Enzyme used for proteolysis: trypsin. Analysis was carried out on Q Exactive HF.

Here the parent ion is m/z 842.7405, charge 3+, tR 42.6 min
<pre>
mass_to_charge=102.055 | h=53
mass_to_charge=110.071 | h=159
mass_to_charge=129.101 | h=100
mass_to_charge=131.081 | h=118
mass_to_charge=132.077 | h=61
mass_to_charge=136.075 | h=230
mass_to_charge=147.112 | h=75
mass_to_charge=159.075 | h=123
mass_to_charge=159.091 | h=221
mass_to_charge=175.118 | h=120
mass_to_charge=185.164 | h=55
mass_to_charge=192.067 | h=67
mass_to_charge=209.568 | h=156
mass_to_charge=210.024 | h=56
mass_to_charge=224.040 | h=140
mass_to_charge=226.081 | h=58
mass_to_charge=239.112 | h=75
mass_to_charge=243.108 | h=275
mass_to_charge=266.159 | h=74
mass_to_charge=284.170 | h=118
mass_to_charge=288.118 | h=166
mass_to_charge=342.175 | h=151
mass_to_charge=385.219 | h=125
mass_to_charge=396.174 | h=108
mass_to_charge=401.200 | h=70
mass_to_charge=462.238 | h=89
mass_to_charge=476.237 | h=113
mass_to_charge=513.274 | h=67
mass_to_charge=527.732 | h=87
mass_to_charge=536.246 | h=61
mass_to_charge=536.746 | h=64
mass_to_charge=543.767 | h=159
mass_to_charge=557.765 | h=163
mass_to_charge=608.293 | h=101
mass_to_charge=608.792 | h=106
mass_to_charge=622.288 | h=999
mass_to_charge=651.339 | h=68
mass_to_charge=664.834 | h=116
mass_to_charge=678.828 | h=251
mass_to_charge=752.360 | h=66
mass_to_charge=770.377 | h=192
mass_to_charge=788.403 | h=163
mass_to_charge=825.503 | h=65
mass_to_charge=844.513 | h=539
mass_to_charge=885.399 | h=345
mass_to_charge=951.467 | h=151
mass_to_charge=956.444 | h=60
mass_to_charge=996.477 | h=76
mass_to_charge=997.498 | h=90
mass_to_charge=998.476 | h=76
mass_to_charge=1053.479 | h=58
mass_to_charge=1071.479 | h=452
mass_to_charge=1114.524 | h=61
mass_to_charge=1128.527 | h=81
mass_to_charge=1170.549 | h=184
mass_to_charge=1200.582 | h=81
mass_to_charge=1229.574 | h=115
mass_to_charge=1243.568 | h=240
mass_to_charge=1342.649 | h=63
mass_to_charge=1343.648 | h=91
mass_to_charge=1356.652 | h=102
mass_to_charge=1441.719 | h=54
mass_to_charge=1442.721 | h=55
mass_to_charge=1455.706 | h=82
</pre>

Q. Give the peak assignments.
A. 147.112 [y1 +K], 284.170 [y2 +H], 385.219 [y3 +T], 513.274 [y4 +Q], 770.377 [y6 +EQ], 885.399 [y7 +D], 1071.479 [y8 +W], 536.246 [y8 2+], 1170.549 [y9 +V], 159.075 [b2 +SA], 288.118 [b3 +E], 401.200 [b4 +L], 651.339 [b6 +LH], 788.403 [b7 +H], 951.467 [b8 +Y], 476.237 [b8 2+], 1114.524 [b9 +Y], 557.765 [b9 2+], 1243.568 [b10 +E], 622.288 [b10 2+], 1356.652 [b11 +I], 678.828 [b11 2+], 1455.706 [b12 +V], 129.101 [y1-H2O], 266.159 [y2-H2O], 752.360 [y6-H2O], 1053.479 [y8-H2O], 527.732 [y8-NH3 2+], 131.081 [a2], 239.112 [internal TH], 102.055 [immonium E], 110.071 [immonium H], 136.075 [immonium Y], 159.091 [immonium W], 536.746 [y8 2+ isotope]

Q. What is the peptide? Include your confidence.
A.
1) SAELLHHYYEIVWDEQQTHK: 85%
2) SAELLHHYYELVWDEQQTHK: 15%
I/L variants: identical fragment masses.